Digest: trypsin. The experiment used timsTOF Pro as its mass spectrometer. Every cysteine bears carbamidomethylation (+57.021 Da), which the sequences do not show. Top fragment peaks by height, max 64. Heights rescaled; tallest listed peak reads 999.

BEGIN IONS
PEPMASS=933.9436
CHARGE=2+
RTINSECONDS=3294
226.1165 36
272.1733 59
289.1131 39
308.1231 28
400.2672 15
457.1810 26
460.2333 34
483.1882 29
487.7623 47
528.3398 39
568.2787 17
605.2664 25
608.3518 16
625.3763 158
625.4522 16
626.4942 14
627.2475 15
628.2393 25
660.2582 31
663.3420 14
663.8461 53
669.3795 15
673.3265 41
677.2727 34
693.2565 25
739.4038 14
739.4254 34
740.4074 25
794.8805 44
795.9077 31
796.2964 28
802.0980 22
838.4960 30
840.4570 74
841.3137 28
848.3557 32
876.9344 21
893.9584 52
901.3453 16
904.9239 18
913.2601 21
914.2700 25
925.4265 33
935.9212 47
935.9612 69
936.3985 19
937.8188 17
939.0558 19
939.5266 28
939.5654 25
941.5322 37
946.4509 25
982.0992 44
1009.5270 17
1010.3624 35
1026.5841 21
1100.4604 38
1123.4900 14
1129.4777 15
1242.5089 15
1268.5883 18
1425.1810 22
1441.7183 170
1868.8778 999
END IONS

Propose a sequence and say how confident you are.
DYFN[Deamidated]GGWSTVNPQKPR 98%

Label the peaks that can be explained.
272.1733 [y2], 400.2672 [y3], 483.1882 [int YFN[Deamidated]G], 608.3518 [y5-NH3], 625.3763 [y5], 663.8461 [y12++], 739.4254 [y6], 838.4960 [y7], 841.3137 [b7], 925.4265 [p-NH3++], 939.5266 [y8], 1009.5270 [y9-NH3], 1026.5841 [y9], 1242.5089 [b11], 1441.7183 [y13]